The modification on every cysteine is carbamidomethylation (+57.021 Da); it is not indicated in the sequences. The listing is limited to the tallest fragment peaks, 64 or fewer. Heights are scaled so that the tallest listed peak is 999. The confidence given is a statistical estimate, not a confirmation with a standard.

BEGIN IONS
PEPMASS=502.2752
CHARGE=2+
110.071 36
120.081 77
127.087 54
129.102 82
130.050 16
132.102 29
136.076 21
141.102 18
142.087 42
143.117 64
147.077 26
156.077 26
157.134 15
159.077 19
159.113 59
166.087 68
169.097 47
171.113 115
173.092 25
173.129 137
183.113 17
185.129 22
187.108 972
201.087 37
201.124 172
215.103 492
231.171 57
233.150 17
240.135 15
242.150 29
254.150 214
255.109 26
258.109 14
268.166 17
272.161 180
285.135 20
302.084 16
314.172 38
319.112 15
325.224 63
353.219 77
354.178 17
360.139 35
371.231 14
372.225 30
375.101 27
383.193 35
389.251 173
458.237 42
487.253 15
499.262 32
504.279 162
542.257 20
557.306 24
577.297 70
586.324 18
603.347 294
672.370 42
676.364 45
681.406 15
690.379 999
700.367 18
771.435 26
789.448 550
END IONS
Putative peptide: DVVSVDRTL (confidence 0.99)
Modifications: none
Formula: C42H74N12O16
Monoisotopic mass: 1002.5346 Da
Share of listed intensity explained: 64%
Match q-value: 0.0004
From protein: Large ribosomal subunit protein bL9m (mrpl-9, Q95X39)
Residues: 82-90
Precursor neutral mass: 1002.536 Da
What each peak is:
132.102 → y1
187.108 → a2
215.103 → b2
233.150 → y2
314.172 → b3
372.225 → y3-NH3
383.193 → b4-H2O
389.251 → y3
458.237 → int. SVDR
487.253 → y4-NH3
504.279 → y4
586.324 → y5-NH3
603.347 → y5
672.370 → y6-H2O
690.379 → y6
771.435 → y7-H2O
789.448 → y7

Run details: The biological source of the sample is Caenorhabditis elegans. The sample: strain: syp-4::ha(ie29); gfp::cosa-1(meIs8); genotype: HA-tagged SYP-4, GFP-tagged COSA-1; material: meiotic nuclei from germline; time: young adult (48 hours after L1); medium: peptone-enriched nematode growth medium with E. coli OP50; treatment: bait: anti-HA antibody (SYP-4::HA); extract: anti-HA immunoprecipitation, in-gel digestion. The protease used was chymotrypsin.